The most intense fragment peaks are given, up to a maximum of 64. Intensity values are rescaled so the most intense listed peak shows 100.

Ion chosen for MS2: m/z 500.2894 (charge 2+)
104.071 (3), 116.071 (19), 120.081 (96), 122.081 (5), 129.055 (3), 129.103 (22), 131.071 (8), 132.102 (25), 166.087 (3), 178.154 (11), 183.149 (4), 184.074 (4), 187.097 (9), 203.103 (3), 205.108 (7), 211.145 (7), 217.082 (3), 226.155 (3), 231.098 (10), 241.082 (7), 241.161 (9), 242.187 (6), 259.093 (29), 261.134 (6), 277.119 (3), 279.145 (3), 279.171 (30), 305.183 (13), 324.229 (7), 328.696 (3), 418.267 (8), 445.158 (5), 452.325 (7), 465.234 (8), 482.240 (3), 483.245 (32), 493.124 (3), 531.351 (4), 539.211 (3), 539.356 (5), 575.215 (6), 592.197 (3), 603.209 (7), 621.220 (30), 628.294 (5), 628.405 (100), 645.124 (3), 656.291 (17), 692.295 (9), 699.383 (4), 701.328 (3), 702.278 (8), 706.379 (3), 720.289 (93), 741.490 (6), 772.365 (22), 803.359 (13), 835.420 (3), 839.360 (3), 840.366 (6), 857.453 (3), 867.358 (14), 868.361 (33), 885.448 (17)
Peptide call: EEIPLIKSA
Confidence: 99%
Chemical formula: C45H78N10O15; Matched intensity: 23%; Cleavages seen: 5 of 8; Source protein: Eukaryotic translation initiation factor 3 subunit A (EIF3A, Q14152); Position in protein: 705-713; Measured neutral mass: 998.564 Da; Order taken from the database: K7-A9
Fragment matches:
104.071 3 ?
116.071 19 ?
120.081 96 ?
122.081 5 ?
129.055 3 ?
129.103 22 ?
131.071 8 ?
132.102 25 ?
166.087 3 ?
178.154 11 ?
183.149 4 ?
184.074 4 ?
187.097 9 ?
203.103 3 ?
205.108 7 ?
211.145 7 ?
217.082 3 ?
226.155 3 ?
231.098 10 a2
241.082 7 b2-H2O
241.161 9 ?
242.187 6 ?
259.093 29 b2
261.134 6 ?
277.119 3 ?
279.145 3 ?
279.171 30 ?
305.183 13 y3
324.229 7 internal IPL
328.696 3 ?
418.267 8 y4
445.158 5 ?
452.325 7 internal PLIK
465.234 8 ?
482.240 3 ?
483.245 32 ?
493.124 3 ?
531.351 4 y5
539.211 3 ?
539.356 5 internal PLIKS
575.215 6 ?
592.197 3 ?
603.209 7 ?
621.220 30 ?
628.294 5 ?
628.405 100 y6
645.124 3 ?
656.291 17 ?
692.295 9 ?
699.383 4 ?
701.328 3 ?
702.278 8 ?
706.379 3 ?
720.289 93 ?
741.490 6 y7
772.365 22 ?
803.359 13 ?
835.420 3 ?
839.360 3 ?
840.366 6 ?
857.453 3 ?
867.358 14 ?
868.361 33 ?
885.448 17 ?

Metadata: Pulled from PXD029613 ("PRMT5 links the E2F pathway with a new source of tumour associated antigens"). The analysed material came from Homo sapiens. The sample: strain: HCT116; material: colon cancer cells. The experiment did not involve protease digestion of the sample. MS/MS acquired on Orbitrap Fusion Lumos.